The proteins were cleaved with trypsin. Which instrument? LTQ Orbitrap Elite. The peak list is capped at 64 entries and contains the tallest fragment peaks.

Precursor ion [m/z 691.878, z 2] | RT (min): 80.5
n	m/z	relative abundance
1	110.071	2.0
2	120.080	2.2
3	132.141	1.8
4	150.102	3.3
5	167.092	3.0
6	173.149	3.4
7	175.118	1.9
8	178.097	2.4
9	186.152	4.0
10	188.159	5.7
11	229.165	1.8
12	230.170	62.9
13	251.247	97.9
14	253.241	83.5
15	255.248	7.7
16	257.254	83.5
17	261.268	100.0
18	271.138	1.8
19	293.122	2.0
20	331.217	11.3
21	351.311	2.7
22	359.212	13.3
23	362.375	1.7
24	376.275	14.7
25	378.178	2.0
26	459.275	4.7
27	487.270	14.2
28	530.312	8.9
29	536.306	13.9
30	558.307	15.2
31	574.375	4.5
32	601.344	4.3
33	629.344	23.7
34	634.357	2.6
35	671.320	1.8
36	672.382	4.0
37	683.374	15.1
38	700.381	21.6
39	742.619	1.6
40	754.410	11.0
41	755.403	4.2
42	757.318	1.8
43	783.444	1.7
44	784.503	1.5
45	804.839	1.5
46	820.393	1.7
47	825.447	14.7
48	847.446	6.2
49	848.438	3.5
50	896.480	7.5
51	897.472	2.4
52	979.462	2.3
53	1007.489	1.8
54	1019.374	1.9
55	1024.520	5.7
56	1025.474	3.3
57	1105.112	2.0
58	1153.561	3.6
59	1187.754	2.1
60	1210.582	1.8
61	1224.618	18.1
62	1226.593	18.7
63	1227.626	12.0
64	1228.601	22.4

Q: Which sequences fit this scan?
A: [TMT6plex]-EQAAAFC[Carbamidomethyl]K[TMT6plex] (confidence 99%)

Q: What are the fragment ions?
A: 376.275 (y1) | 536.306 (y2) | 683.374 (y3) | 754.410 (y4) | 825.447 (y5) | 896.480 (y6) | 359.212 (b1) | 487.270 (b2) | 558.307 (b3) | 629.344 (b4) | 700.381 (b5) | 847.446 (b6) | 331.217 (a1) | 459.275 (a2) | 530.312 (a3) | 672.382 (a5) | 271.138 (QAA internal) | 120.080 (F immonium) | 230.170 (whole tag)

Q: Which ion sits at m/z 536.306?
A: m/z 536.306 is identified as y2, representing the last 2 residues (CK), charge 1+.

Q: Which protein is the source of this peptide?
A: Selenide, water dikinase (MGAL_10B046055, A0A8B6EP28), residues 274 to 281.

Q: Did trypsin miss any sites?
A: None present.

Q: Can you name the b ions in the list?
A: b1, b2, b3, b4, b5 and b6.